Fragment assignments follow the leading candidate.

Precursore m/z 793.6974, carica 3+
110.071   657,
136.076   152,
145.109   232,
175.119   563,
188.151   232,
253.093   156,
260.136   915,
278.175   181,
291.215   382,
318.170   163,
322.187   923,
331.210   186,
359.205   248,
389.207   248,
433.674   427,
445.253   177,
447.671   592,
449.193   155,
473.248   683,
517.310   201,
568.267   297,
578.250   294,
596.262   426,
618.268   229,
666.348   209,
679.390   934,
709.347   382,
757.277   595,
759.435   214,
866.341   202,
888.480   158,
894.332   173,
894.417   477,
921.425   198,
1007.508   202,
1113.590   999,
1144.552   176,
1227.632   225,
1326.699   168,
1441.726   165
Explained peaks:
* 175.119 = y1 +R
* 322.187 = y2 +F
* 894.417 = y7
* 1144.552 = y9 +HI
* 757.277 = b4
* 894.332 = b5 +H
* 447.671 = b5++
* 618.268 = b8++ +LLD
* 866.341 = a5
* 110.071 = immonium H
* 136.076 = immonium Y
* 145.109 = intact tag
Top hit: (+144.10)-YC(+57.02)C(+57.02)EHLLDHITNNQDFR (high)
Elemental formula: C98[13C]3H151N30[15N]O32S2; Calculated monoisotopic mass: 2378.0654 Da; Error: +2.1 ppm; Explained intensity: 35%; Bond coverage: 6 of 16; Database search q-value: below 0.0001; Source protein: Protein phosphatase 1A (Ppm1a, P49443); Position in protein: 70-86; Protein's organism: Mus musculus; Observed mass: 2378.070 Da; Residues whose order the peaks leave open: Y1-E4, L6-D8, H9-I10, T11-D15

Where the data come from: The material is from Mus musculus. Recorded for this sample: material: sperm; itraq mix: Cmtm4 knockout and wild type. Digestion protease: trypsin. Spectra were acquired on Q Exactive.